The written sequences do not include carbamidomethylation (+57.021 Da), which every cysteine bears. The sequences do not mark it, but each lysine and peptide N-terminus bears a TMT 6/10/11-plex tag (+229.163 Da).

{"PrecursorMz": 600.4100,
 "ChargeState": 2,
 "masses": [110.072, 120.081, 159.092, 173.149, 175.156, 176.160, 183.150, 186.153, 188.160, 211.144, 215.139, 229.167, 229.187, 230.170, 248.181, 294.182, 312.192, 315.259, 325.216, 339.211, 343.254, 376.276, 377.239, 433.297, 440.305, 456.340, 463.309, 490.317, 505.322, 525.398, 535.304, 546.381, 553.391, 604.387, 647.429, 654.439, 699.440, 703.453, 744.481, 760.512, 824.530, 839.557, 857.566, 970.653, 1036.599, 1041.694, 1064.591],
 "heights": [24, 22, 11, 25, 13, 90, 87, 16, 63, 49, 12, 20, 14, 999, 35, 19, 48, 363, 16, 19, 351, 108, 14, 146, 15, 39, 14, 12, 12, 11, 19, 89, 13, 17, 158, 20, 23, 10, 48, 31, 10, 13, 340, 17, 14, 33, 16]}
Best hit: IPITLGK
Reliability: firm
Other candidates: none
Molecular formula: C51[13C]8H104N10[15N]2O13; Mass error: -0.0 ppm; Bonds covered: 6 of 6; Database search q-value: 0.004; Observed mass: 1198.805 Da
Peak annotations: 183.150 is PI-CO internal, 211.144 is PI internal, 215.139 is IT internal, 230.170 is intact tag, 294.182 is PIT-H2O internal, 312.192 is PIT internal, 315.259 is a1+, 343.254 is b1+, 376.276 is y1+, 433.297 is y2+, 440.305 is b2+, 525.398 is a3+, 546.381 is y3+, 553.391 is b3+, 647.429 is y4+, 654.439 is b4+, 760.512 is y5+, 839.557 is y6-H2O+, 857.566 is y6+

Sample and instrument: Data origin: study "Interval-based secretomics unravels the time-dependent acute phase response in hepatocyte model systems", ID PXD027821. The sample is from Homo sapiens. Conditions of this sample: material: secretome (cell culture supernatant). Digestion enzyme: trypsin. The instrument in this experiment was Q Exactive.